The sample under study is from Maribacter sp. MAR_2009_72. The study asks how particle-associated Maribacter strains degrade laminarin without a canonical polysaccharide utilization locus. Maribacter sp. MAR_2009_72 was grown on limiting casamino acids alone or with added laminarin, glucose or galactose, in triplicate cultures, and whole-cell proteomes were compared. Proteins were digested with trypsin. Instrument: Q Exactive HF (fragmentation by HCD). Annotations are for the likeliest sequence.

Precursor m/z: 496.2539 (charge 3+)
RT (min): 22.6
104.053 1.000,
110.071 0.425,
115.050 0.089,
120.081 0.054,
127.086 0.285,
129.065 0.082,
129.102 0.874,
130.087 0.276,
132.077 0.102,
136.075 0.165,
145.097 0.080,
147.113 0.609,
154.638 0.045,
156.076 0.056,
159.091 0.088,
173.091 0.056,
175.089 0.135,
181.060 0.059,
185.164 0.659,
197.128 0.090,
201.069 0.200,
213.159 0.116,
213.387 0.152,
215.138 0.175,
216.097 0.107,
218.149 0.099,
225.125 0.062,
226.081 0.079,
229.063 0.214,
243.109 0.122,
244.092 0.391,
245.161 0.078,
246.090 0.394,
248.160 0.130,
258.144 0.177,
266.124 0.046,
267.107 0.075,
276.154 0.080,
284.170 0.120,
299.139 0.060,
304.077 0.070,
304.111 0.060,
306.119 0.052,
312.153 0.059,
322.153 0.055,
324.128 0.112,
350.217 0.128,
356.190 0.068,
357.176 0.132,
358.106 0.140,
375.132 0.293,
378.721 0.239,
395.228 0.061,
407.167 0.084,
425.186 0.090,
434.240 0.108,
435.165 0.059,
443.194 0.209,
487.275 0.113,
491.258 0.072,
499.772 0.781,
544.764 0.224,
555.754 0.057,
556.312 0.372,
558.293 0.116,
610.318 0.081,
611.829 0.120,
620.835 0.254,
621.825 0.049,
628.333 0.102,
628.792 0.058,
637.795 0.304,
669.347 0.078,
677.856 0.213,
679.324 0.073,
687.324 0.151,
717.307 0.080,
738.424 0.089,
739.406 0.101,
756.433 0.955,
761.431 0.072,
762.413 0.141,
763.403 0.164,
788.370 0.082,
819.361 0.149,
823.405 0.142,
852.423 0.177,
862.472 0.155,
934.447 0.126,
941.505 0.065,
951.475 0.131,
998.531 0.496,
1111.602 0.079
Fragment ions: 147.113: y1 | 248.160: y2 | 395.228: y3 | 558.293: y4 | 823.405: y7 | 951.475: y8 | 544.764: y9 2+ | 637.795: y11 2+ | 687.324: y12 2+ | 213.159: b2 | 129.102: y1-H2O | 130.087: y1-NH3 | 934.447: y8-NH3 | 628.792: y11-H2O 2+ | 185.164: a2 | 266.124: internal GAH | 306.119: internal GEH-H2O | 324.128: internal GEH | 110.071: imm H | 120.081: imm F | 136.075: imm Y
Assignment: IVGEHQGAHYFTK (prob. 99%)
Elemental formula: C68H99N19O19; Precursor error: +2.3 ppm; Cleavages seen: 9 of 12; Observed mass: 1485.740 Da; Order not shown by the fragments: G3-E4, G7-H9